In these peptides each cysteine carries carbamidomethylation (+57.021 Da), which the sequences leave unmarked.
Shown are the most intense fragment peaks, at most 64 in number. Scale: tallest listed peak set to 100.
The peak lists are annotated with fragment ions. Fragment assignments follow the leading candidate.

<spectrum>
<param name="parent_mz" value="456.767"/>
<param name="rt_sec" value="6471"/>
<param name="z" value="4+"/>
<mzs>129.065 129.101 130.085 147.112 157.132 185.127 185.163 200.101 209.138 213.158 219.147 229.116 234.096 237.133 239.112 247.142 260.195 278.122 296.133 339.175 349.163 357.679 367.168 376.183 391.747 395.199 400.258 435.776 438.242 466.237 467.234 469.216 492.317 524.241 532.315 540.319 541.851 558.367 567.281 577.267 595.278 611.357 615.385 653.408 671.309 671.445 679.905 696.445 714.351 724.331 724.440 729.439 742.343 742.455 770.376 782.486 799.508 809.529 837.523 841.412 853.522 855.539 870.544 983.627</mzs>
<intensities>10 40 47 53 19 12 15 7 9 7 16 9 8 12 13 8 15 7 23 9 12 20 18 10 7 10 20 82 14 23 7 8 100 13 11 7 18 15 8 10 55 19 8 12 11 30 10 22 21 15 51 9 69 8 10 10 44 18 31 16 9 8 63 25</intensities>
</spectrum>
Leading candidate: none found
Observed mass: 1823.039 Da

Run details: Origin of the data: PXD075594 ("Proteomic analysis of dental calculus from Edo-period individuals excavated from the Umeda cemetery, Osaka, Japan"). Palaeoproteomic analysis of dental calculus from premodern commoners buried in an urban cemetery, used to identify dietary proteins and assess the accessibility of food items. Calculus from each individual was extracted separately, and EDTA and pellet fractions were analysed by LC-MS/MS alongside bone collagen stable isotope analysis. Digestion protease: trypsin. Tandem mass spectra were obtained on Q Exactive Plus by means of HCD fragmentation.